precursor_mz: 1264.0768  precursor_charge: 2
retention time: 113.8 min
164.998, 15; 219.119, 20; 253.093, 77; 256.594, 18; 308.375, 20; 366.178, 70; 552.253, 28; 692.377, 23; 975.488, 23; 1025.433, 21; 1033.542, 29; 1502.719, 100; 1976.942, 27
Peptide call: DHIWSQEEPQNMGPWSFVSPR (prob. 90%)
Modified residues: none
Chemical formula: C113H159N31O34S
Calculated monoisotopic mass: 2526.1386 Da
Error: +0.2 ppm
Explained intensity: 68%
Bond coverage: 5 of 20
Source protein: 2-oxoadipate dehydrogenase complex component E1 (DHTKD1, Q96HY7)
Location: 858-878
Observed mass: 2526.139 Da
Assignments: 692.38 = y6 | 1502.72 = y13 | 253.09 = b2 | 366.18 = b3 | 552.25 = b4 | 1025.43 = b8

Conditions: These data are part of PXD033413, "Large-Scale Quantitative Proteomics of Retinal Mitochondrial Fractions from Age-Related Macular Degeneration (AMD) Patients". Species: Homo sapiens. The sample: material: retinal pigment epithelium, organelle-enriched fraction; clinical group: no AMD (Minnesota Grading System stage 1). The digest was prepared with trypsin. What were the spectra measured on? Orbitrap Fusion Lumos.